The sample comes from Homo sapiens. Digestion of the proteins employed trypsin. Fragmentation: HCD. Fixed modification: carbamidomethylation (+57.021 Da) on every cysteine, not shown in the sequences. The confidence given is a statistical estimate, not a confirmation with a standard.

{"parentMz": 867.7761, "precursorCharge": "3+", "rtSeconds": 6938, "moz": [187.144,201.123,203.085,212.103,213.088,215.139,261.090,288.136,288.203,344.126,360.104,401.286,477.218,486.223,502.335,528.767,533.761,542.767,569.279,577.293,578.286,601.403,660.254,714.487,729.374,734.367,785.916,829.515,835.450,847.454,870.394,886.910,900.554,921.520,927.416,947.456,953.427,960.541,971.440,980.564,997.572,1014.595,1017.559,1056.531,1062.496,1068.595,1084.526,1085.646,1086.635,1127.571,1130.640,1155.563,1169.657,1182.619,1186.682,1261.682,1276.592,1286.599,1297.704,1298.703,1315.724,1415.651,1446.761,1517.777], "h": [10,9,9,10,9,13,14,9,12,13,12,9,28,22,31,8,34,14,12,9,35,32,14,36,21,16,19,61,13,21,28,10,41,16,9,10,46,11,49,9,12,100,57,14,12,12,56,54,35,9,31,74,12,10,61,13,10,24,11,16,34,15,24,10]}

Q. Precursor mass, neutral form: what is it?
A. 2600.306 Da; that is (m/z − 1.00728) times 3.

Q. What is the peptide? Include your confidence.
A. DSEGRDPLTIAMETANADIVTLLR
Confidence: 0.99
Other contenders: none

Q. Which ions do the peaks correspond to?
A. 187.144 int(LT-CO); 201.123 int(VT); 203.085 int(AM); 213.088 int(DP); 215.139 int(LT); 261.090 int(ME); 288.203 y2; 401.286 y3; 477.218 b9-H2O++; 486.223 b9++; 502.335 y4; 533.761 b10-H2O++; 542.767 b10++; 569.279 b11-H2O++; 578.286 b11++; 601.403 y5; 660.254 b6; 714.487 y6; 829.515 y7; 870.394 b8; 886.910 b17++; 900.554 y8; 953.427 b9-H2O; 971.440 b9; 997.572 y9-NH3; 1014.595 y9; 1056.531 a10; 1068.595 y10-NH3; 1084.526 b10; 1127.571 a11; 1155.563 b11; 1169.657 y11-NH3; 1186.682 y11; 1286.599 b12; 1297.704 y12-H2O; 1298.703 y12-NH3; 1315.724 y12; 1415.651 b13; 1446.761 y13